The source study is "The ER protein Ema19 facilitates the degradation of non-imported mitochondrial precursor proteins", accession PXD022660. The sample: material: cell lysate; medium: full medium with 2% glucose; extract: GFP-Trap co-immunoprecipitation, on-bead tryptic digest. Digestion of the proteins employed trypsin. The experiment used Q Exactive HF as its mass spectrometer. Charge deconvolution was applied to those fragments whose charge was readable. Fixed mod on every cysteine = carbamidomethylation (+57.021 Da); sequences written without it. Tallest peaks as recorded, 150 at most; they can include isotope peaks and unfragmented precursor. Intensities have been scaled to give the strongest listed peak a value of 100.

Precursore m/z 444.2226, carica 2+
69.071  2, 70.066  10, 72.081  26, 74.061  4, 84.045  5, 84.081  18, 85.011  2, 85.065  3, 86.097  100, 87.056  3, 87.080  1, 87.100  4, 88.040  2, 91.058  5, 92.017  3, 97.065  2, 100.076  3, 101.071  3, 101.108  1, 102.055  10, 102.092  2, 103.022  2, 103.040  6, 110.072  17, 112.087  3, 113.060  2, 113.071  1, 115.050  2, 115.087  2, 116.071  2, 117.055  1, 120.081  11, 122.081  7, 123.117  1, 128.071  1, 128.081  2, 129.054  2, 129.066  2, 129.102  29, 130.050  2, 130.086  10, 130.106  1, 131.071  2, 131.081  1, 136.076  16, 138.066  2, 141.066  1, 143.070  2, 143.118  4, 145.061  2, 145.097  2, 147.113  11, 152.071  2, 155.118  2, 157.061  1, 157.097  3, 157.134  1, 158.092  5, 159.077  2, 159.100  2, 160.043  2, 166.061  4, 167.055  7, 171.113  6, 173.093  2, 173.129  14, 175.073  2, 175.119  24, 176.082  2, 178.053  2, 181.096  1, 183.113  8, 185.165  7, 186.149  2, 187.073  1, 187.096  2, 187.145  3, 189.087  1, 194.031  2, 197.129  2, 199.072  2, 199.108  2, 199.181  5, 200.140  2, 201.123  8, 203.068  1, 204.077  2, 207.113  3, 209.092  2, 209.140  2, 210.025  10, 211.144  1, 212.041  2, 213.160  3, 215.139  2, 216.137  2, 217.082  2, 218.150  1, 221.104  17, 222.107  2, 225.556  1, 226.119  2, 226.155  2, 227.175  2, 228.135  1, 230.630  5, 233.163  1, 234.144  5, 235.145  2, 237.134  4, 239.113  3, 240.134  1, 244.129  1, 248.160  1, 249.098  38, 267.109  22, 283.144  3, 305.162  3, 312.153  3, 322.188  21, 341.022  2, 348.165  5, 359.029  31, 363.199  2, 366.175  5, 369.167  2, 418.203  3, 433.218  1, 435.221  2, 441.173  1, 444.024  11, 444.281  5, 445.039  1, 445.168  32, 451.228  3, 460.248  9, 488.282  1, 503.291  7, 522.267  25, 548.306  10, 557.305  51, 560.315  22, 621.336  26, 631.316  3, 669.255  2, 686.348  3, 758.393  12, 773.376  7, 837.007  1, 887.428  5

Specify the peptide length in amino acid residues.
It contains 7 residues.

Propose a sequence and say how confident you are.
EHVAEFR - firm

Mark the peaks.
72.08 = immonium V; 84.05 = immonium E-H2O; 102.06 = a1; 110.07 = immonium H; 112.09 = immonium R-NH3; 120.08 = immonium F; 158.09 = y1-NH3; 175.12 = y1; 239.11 = a2; 249.10 = b2-H2O; 267.11 = b2; 305.16 = y2-NH3; 322.19 = y2; 348.17 = b3-H2O; 366.18 = b3; 433.22 = y3-H2O; 435.22 = precursor-H2O++; 451.23 = y3; 522.27 = y4; 621.34 = y5; 758.39 = y6